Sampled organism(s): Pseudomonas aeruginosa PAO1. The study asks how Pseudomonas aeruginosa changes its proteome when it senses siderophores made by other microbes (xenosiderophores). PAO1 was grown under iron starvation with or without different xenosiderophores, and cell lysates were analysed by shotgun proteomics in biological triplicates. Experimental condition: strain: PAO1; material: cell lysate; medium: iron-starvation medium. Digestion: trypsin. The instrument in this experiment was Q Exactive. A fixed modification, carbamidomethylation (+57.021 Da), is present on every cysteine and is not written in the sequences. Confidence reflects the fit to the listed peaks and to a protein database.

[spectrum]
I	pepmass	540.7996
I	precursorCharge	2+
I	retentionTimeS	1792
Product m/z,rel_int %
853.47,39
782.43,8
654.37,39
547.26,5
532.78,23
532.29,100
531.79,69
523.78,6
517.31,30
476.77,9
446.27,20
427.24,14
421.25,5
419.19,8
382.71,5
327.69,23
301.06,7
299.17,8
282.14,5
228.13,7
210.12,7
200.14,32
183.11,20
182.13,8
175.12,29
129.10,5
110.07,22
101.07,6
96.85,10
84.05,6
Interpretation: QVAQHASALR
Estimated probability: 0.99
Molecular formula: C45H77N17O14
Cleavages seen: 7 of 9
From protein: Pyochelin synthetase PchF (pchF, Q9HWG4)
Residues: 544-553
Taxon: Pseudomonas aeruginosa
Order taken from the database: S7-L9
Ion assignments: immonium Q-NH3 (84.05); a1 (101.07); immonium H (110.07); y1 (175.12); a2 (200.14); b2-H2O (210.12); b2 (228.13); b3-NH3 (282.14); b3 (299.17); y6^2 (327.69); y7-H2O^2 (382.71); b4 (427.24); y4 (446.27); y9^2 (476.77); y5 (517.31); parent-H2O^2 (531.79); parent-NH3^2 (532.29); b5-NH3 (547.26); y6 (654.37); y7 (782.43); y8 (853.47)